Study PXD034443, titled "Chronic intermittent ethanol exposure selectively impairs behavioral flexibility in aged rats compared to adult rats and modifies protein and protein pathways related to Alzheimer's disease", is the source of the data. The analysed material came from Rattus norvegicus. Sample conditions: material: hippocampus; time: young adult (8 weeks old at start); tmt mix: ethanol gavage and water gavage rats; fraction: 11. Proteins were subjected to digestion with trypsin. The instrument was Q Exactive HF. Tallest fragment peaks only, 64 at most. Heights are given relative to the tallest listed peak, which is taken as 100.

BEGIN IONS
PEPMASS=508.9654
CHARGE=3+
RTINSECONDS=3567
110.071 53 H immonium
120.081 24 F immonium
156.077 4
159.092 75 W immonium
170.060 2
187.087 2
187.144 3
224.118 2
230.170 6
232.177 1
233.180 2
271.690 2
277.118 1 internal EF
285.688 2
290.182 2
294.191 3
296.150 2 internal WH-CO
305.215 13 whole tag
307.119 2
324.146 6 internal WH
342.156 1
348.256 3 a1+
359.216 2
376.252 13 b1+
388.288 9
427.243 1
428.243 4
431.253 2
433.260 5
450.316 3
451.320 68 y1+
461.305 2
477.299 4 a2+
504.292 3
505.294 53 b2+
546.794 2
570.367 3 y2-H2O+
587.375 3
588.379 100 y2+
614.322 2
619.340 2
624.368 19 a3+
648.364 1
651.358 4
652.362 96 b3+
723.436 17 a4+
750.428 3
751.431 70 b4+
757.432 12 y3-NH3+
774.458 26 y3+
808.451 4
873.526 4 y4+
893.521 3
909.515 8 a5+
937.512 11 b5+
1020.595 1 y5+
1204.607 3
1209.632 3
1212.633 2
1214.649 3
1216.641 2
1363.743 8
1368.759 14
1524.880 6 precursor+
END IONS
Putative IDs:
- (tmtpro)-AEFVWHK(tmtpro) 99%
Error: -0.1 ppm | Cleavages seen: 6 of 6 | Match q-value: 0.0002 | Observed mass: 1523.874 Da